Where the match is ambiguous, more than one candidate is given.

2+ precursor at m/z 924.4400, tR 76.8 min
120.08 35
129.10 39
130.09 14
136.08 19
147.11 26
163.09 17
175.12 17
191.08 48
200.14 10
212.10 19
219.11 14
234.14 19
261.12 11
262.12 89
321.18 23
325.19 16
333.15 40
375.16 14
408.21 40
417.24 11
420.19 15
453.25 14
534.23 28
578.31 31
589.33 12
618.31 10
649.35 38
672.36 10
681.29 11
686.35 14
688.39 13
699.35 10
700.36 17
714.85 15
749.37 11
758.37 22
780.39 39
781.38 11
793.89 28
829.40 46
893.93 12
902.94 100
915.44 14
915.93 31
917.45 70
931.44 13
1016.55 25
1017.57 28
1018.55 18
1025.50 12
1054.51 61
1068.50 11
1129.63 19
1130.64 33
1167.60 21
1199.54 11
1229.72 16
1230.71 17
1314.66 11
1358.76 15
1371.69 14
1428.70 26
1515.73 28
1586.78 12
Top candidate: [Carbamyl]-FAASGGFLHHMAGLSSSK (prob. 99%)
Molecular formula: C81H122N24O24S
Theoretical neutral mass: 1846.8785 Da
Intensity explained: 66%
Bonds covered: 16 of 17
From protein: Polymerase delta-interacting protein 3 (POLDIP3, Q9BY77)
Taxon: Homo sapiens
Neutral mass: 1846.865 Da
Order not shown by the fragments: G13-L14
Interpreted peaks:
120.08 35 Imm-F
129.10 39 y1-18
130.09 14 y1-17
136.08 19 unknown
147.11 26 y1
163.09 17 a1
175.12 17 unknown
191.08 48 b1
200.14 10 unknown
212.10 19 unknown
219.11 14 unknown
234.14 19 y2
261.12 11 unknown
262.12 89 b2
321.18 23 y3
325.19 16 unknown
333.15 40 b3
375.16 14 unknown
408.21 40 y4
417.24 11 unknown
420.19 15 b4
453.25 14 unknown
534.23 28 b6
578.31 31 y6
589.33 12 unknown
618.31 10 unknown
649.35 38 y7
672.36 10 unknown
681.29 11 b7
686.35 14 y13^2
688.39 13 unknown
699.35 10 unknown
700.36 17 unknown
714.85 15 y14^2
749.37 11 y15-18^2
758.37 22 y15^2
780.39 39 y8
781.38 11 unknown
793.89 28 y16^2
829.40 46 y17^2
893.93 12 unknown
902.94 100 unknown
915.44 14 p-18^2
915.93 31 p-17^2
917.45 70 y9
931.44 13 b9
1016.55 25 unknown
1017.57 28 unknown
1018.55 18 unknown
1025.50 12 unknown
1054.51 61 y10
1068.50 11 b10
1129.63 19 unknown
1130.64 33 unknown
1167.60 21 y11
1199.54 11 b11
1229.72 16 unknown
1230.71 17 unknown
1314.66 11 y12
1358.76 15 unknown
1371.69 14 y13
1428.70 26 y14
1515.73 28 y15
1586.78 12 y16

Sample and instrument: In terms of species, the sample is from Homo sapiens. Sample details: run type: fraction series; strain: HEK293; material: cells; dose: 1 mg peptide; fraction: 06. Protein cleavage by trypsin. Dissociation method: HCD.